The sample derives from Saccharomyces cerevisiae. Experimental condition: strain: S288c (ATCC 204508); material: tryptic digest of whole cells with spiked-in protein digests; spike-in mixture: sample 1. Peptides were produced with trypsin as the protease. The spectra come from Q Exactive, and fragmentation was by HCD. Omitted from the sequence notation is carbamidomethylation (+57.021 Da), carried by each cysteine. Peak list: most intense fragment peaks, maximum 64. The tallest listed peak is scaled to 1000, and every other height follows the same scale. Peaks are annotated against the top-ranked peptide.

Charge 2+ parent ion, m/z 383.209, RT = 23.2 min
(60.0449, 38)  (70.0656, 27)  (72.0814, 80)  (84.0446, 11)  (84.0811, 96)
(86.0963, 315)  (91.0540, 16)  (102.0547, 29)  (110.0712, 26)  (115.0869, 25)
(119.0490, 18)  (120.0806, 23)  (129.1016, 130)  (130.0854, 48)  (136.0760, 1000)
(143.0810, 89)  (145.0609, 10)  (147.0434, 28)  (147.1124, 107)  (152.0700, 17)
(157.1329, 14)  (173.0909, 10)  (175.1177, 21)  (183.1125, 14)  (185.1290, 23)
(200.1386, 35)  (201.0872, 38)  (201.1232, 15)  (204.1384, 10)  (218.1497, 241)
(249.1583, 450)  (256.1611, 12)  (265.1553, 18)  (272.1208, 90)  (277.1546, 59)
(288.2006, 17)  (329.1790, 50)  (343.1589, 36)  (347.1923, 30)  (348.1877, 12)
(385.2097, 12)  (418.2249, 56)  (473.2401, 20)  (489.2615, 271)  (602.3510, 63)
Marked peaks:
mz,ion
84.04,imm(E-H2O)
84.08,imm(K-NH3)
86.10,imm(L/I)
102.05,imm(E)
115.09,internal AA-CO
129.10,y1-H2O
130.09,y1-NH3
136.08,imm(Y)
143.08,internal AA
147.11,y1
157.13,internal LA-CO
173.09,internal AE-CO
185.13,internal LA
200.14,y2-H2O
201.09,internal AE
201.12,y2-NH3
218.15,y2
249.16,a2
277.15,b2
329.18,y3-H2O
343.16,internal AAEA
347.19,y3
348.19,b3
385.21,internal LAAE
418.22,y4
489.26,y5
602.35,y6
First choice: YLAAEAK
Confidence: 0.99
Lower-ranked matches: none close
Modified residues: none
Elemental formula: C35H56N8O11
Protein: Protein SCP160 (SCP160, P06105)
Position in protein: 701-707
Organism: Saccharomyces cerevisiae
Precursor neutral mass: 764.403 Da
Order taken from the database: none